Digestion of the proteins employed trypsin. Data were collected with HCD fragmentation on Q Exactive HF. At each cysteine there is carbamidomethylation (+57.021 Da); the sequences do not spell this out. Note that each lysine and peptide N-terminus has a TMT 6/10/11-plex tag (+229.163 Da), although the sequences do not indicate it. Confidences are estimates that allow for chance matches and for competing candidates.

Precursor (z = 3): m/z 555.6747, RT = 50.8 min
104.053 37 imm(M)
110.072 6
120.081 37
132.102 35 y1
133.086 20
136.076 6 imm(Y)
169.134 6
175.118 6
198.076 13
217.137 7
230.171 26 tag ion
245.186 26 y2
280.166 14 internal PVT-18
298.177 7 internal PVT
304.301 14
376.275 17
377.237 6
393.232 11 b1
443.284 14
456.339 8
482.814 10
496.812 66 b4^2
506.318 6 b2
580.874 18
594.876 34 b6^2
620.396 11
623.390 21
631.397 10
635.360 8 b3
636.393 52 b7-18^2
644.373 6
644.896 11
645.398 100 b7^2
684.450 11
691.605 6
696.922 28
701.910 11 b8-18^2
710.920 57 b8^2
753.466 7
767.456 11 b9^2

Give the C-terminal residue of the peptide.
L/I, that is, leucine or isoleucine.

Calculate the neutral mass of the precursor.
Evaluating 3 × (m/z − 1.00728) gives 1664.002 Da.

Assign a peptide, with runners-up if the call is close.
YLEKPVTMLL
Confidence in the match: secure, 99%

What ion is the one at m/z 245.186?
m/z 245.186 is due to y2, that is, the last 2 residues (LL), charge 1+.

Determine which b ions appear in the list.
b1, b2, b3, b4, b6, b7, b8 and b9.